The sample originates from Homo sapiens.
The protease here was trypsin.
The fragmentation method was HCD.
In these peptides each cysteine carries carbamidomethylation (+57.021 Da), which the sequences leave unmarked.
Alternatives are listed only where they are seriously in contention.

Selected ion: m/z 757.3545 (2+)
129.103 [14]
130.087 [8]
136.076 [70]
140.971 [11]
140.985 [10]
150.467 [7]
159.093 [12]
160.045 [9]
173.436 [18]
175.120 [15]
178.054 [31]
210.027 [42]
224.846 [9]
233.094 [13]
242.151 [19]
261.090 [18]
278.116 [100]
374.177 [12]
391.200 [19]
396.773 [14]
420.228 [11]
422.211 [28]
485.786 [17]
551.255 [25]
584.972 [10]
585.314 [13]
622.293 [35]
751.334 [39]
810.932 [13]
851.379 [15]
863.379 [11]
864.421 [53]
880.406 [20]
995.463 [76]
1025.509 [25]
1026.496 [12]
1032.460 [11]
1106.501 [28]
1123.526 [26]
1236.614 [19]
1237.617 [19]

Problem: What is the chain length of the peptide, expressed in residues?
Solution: The peptide is 13 residues long.

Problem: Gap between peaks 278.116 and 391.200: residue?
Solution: The residue mass of leucine or isoleucine (L/I) is 113.084, which matches the gap of 113.084.

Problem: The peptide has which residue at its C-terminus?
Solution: Lysine, symbol K.

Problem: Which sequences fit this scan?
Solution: {"YNLQMLEAEGSMK": "very high"}

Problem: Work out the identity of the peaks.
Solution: 278.116: b2; 995.463: y9; 136.076: immonium Y; 864.421: y8; 751.334: y7; 622.293: y6; 1106.501: y10-NH3; 422.211: y4; 1123.526: y10; 551.255: y5; 1237.617: y11 13C; 242.151: int. LQ; 391.200: b3; 1236.614: y11; 261.090: b2-NH3; 129.103: y1-H2O; 374.177: b3-NH3; 130.087: y1-NH3

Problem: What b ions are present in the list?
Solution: b2 and b3.